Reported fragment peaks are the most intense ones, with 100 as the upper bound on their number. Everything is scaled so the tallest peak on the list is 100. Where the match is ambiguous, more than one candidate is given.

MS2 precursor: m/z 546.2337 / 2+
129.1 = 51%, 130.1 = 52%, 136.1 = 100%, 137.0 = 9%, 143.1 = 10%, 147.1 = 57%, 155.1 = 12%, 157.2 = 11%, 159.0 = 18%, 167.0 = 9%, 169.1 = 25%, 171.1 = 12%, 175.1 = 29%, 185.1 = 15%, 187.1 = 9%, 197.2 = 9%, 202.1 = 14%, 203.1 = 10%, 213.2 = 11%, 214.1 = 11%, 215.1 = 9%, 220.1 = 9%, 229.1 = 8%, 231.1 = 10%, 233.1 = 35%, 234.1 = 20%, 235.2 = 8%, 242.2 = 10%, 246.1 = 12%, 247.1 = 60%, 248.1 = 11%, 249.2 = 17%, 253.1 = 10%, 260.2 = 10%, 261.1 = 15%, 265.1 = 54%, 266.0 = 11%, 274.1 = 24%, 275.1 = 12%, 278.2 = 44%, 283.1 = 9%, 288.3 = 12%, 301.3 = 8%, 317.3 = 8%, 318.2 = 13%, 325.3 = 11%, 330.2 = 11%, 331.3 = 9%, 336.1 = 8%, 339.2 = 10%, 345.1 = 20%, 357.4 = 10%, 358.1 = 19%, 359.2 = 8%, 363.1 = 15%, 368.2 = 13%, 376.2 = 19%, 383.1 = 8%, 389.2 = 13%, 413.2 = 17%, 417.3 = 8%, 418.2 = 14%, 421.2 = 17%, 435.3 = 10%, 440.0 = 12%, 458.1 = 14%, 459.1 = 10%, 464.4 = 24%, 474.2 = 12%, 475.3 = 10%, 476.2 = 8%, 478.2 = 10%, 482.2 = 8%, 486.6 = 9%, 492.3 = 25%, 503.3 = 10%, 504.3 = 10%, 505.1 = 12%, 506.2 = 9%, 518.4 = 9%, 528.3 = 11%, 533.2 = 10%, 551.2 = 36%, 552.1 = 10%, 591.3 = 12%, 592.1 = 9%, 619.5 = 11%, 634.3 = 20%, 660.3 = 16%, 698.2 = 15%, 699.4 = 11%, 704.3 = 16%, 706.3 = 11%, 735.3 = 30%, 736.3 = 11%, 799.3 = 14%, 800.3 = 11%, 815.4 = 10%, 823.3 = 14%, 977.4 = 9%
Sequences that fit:
#1 EYTM(ox)SWMK (99%)
Modified residues: oxidation on M4
Mass error: +5.9 ppm
Share of listed intensity explained: 31%
Backbone bonds with an ion: 6 of 7
From protein: NAD-dependent protein deacetylase sirtuin-2 (Sirt2, Q5RJQ4)
Measured neutral mass: 1090.453 Da
Matched peaks: 147.1 -> y_1 | 278.2 -> y_2 | 464.4 -> y_3 | 551.2 -> y_4 | 698.2 -> y_5 | 799.3 -> y_6 | 129.1 -> y_1-18 | 130.1 -> y_1-17 | 260.2 -> y_2-18 | 376.2 -> b_3-18 | 265.1 -> a_2 | 136.1 -> imm. Y | 159.0 -> imm. W | 552.1 -> y_4 M+1

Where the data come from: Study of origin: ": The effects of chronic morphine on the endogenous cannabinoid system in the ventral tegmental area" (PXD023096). The sample is from Rattus norvegicus. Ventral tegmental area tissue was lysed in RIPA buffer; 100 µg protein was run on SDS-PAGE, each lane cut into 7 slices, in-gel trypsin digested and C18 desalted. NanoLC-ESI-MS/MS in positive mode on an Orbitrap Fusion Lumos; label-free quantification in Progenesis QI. Sample conditions: strain: Sprague Dawley; material: ventral tegmental area tissue; extract: RIPA lysate, SDS-PAGE in-gel trypsin digest. The mass spectrometer was Orbitrap Fusion Lumos. The fragment scans are low resolution (about ±0.5 m/z).